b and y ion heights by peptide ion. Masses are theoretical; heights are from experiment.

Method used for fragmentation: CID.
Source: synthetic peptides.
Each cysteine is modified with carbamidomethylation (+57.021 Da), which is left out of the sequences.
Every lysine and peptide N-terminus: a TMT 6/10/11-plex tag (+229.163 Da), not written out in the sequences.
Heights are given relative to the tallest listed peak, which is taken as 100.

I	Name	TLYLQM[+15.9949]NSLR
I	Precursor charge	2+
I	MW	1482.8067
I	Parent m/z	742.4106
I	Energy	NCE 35
(288.203 | 5)[y2]  (331.218 | 39)[b1]  (375.235 | 4)[y3]  (444.302 | 51)[b2]  (489.278 | 16)[y4]  (520.763 | 1)[y8^2]
(577.305 | 1)[y9^2]  (607.365 | 75)[b3]  (636.313 | 14)[y5]  (720.449 | 100)[b4]  (764.372 | 18)[y6]  (848.508 | 55)[b5]
(877.456 | 29)[y7]  (995.543 | 13)[b6]  (1040.519 | 42)[y8]  (1109.586 | 8)[b7]  (1153.603 | 36)[y9]  (1196.618 | 12)[b8]
(1309.702 | 18)[b9]

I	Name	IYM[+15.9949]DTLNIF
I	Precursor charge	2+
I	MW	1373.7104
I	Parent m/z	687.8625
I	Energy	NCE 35
(869.407 | 33)[y7]  (982.512 | 50)[b6]  (1096.555 | 100)[b7]

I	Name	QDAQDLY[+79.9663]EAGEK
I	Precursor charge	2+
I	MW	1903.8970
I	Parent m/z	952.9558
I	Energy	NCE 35
(358.229 | 13)[b1]  (376.276 | 36)[y1]  (473.256 | 80)[b2]  (503.228 | 1)[y6^2]  (505.318 | 7)[y2]  (544.293 | 12)[b3]
(562.340 | 23)[y3]  (617.284 | 2)[y8^2]  (633.377 | 26)[y4]  (672.351 | 25)[b4]  (716.832 | 7)[y10^2]  (762.419 | 15)[y5]
(774.345 | 2)[y11^2]  (787.378 | 100)[b5]  (900.462 | 32)[b6]  (1005.449 | 14)[y6]  (1118.533 | 65)[y7]  (1143.492 | 14)[b7]
(1233.560 | 21)[y8]  (1272.535 | 16)[b8]  (1343.572 | 21)[b9]  (1400.593 | 5)[b10]  (1432.656 | 62)[y10]  (1529.636 | 15)[b11]
(1547.683 | 15)[y11]

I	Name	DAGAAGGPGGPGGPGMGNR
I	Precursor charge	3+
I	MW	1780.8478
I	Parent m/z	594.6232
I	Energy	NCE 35
(175.119 | 5)[y1]  (289.162 | 2)[y2]  (316.153 | 9)[y6^2]  (344.663 | 2)[y7^2]  (345.197 | 7)[b1]  (346.183 | 32)[y3]
(416.234 | 5)[b2]  (421.701 | 91)[y9^2]  (450.211 | 31)[y10^2]  (473.256 | 5)[b3]  (477.224 | 12)[y4]  (478.722 | 4)[y11^2]
(527.248 | 62)[y12^2]  (534.245 | 15)[y5]  (544.293 | 24)[b4]  (555.759 | 19)[y13^2]  (584.270 | 28)[y14^2]  (615.330 | 27)[b5]
(619.788 | 8)[y15^2]  (631.298 | 47)[y6]  (655.307 | 4)[y16^2]  (672.351 | 28)[b6]  (683.818 | 5)[y17^2]  (688.320 | 47)[y7]
(719.336 | 28)[y18^2]  (729.373 | 86)[b7]  (745.341 | 13)[y8]  (826.426 | 4)[b8]  (842.394 | 100)[y9]  (883.447 | 16)[b9]
(899.415 | 22)[y10]  (940.469 | 52)[b10]  (956.437 | 5)[y11]  (1053.489 | 5)[y12]  (1094.543 | 5)[b12]  (1151.564 | 7)[b13]